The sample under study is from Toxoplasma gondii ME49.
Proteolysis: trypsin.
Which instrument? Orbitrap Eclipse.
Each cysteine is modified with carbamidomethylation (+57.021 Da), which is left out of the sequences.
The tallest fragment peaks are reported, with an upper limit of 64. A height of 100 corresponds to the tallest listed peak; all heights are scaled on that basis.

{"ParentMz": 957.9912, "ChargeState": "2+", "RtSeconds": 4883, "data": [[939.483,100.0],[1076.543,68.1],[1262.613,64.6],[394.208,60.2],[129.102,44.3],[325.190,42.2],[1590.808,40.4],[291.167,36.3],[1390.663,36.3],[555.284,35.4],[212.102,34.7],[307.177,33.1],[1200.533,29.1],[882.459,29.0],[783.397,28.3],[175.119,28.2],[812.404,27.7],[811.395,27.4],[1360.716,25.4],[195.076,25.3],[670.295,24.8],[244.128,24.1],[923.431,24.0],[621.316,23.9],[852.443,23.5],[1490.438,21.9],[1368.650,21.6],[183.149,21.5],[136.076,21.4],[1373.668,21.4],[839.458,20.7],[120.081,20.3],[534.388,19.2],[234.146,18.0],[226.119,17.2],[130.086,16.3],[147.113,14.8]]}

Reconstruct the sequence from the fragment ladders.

For the precursor at m/z 957.9912 in charge state 2+, the neutral mass is 1913.968 Da.

y ladder (C-terminus first), start = water + proton (19.018):
y1 147.113: +128.095 = K
y2 234.146: +87.033 = S
y3 291.167: +57.021 = G
y5 555.284: +264.117 = maybe T + Y; order not shown
y6 670.295: +115.011 = D
y7 783.397: +113.102 = L/I
y8 882.459: +99.062 = V
y9 939.483: +57.024 = G
y10 1076.543: +137.060 = H
y11 1262.613: +186.070 = W
y12 1390.663: +128.050 = Q
Going from the last y ion to the whole peptide (MH+): 524.31 = an unread stretch

Stepping through the b ions from the N-terminus, beginning from a proton (1.007):
b2 212.102: +211.095 = maybe N + P; order not shown
b3 325.190: +113.088 = L/I
b ion 1360.716: +1035.526 = an unread stretch

Across the two ladders, b 325.190 to the complement of y 1390.663: 200.13 = maybe L/I + S, or T + V; order not shown

What the steps support is [211.095 Da]L[200.13 Da]QWHGVLD[264.117 Da]GSK; they leave the rest open. Each L may be isoleucine.

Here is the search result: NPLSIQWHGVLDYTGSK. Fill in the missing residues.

The gap of 211.095 is NP, calculated 211.096.
The gap of 200.13 is SI, calculated 200.116.
The gap of 264.117 is YT, calculated 264.111.
Its calculated mass is 1913.964 Da, and the precursor gives 1913.968.

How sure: confident
Ion assignments: y1-H2O = 129.10 | y1-NH3 = 130.09 | Y immonium = 136.08 | y1 = 147.11 | b2-NH3 = 195.08 | b2 = 212.10 | y2 = 234.15 | y3 = 291.17 | b3-H2O = 307.18 | b3 = 325.19 | b4-H2O = 394.21 | y5 = 555.28 | y6 = 670.30 | y7 = 783.40 | y15 2+ = 852.44 | y8 = 882.46 | y9 = 939.48 | y10 = 1076.54 | y11 = 1262.61 | b12 = 1360.72 | y12-NH3 = 1373.67 | y12 = 1390.66 | y14 = 1590.81